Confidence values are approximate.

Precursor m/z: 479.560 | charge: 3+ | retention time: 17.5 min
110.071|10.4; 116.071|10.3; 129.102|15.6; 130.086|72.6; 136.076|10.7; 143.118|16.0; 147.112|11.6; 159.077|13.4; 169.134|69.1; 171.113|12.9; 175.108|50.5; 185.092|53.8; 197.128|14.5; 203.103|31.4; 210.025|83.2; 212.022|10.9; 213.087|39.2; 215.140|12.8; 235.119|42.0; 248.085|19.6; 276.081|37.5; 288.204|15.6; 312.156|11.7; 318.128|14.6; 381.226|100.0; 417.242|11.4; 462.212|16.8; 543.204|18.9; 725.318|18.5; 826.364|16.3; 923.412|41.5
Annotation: y1 at 147.112; y3 at 381.226; y7 at 725.318; y8 at 826.364; y9 at 923.412; y9++ at 462.212; b2 at 203.103; b3 at 318.128; y1-H2O at 129.102; y1-NH3 at 130.086; b2-H2O at 185.092; a2 at 175.108; internal-TG at 159.077; internal-PV-CO at 169.134; internal-PV at 197.128; internal-DP at 213.087; internal-PH at 235.119; internal-DPV at 312.156; internal-PTGGDD at 543.204; imm H at 110.071
Suggested sequence: TTDPVPTGGDDPHK
Conf.: 0.99
PTMs: none
Monoisotopic mass: 1435.6579 Da
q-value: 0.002
Specificity: one end was not made by the enzyme

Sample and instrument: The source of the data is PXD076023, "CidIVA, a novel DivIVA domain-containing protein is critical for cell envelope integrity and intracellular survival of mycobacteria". The sample: organism: Mycobacterium smegmatis; material: cell lysate immunoprecipitate; treatment: anti-FLAG pull-down; time: 12 h growth. Proteolysis: trypsin. MS/MS on orbitrap, fragmentation by HCD.